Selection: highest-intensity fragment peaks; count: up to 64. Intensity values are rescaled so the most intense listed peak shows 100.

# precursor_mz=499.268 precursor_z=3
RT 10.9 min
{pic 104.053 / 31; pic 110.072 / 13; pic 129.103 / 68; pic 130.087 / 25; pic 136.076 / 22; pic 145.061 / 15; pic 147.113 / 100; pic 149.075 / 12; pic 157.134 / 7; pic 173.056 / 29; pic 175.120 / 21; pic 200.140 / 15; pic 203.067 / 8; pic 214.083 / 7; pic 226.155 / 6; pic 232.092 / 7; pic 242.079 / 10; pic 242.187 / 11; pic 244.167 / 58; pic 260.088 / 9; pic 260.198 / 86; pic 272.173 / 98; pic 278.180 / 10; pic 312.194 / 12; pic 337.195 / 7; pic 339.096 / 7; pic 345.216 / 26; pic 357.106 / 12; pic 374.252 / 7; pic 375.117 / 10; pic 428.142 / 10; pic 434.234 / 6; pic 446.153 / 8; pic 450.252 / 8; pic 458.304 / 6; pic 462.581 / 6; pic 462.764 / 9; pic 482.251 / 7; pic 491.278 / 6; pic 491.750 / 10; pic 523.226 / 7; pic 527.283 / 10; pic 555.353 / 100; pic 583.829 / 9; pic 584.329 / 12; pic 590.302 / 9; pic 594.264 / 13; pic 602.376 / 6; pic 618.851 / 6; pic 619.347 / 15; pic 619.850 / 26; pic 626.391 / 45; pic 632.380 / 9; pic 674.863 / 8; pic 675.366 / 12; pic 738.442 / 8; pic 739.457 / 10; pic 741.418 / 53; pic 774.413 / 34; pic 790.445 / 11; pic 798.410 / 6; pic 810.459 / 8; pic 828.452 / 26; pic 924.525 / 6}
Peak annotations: 175.120 y1, 374.252 y3, 738.442 y7, 618.851 y12^2, 104.053 imm(M), 110.072 imm(H)
Interpretation: MQALENAGAHVAKR
Estimated probability: 55%

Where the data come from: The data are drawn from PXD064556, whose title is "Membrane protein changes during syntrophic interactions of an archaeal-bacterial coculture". Species listed for the study: Nitratidesulfovibrio vulgaris str. Hildenborough and Methanococcus maripaludis S2. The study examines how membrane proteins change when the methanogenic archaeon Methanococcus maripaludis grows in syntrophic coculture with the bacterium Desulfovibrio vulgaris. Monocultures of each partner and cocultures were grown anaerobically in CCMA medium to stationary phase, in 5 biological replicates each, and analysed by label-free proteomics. Sample conditions: material: whole cells; medium: CCMA medium, anaerobic, 37 °C; time: stationary phase. The protease used was trypsin. The peptide ions were fragmented by HCD; the mass spectrometer was Orbitrap Exploris 480.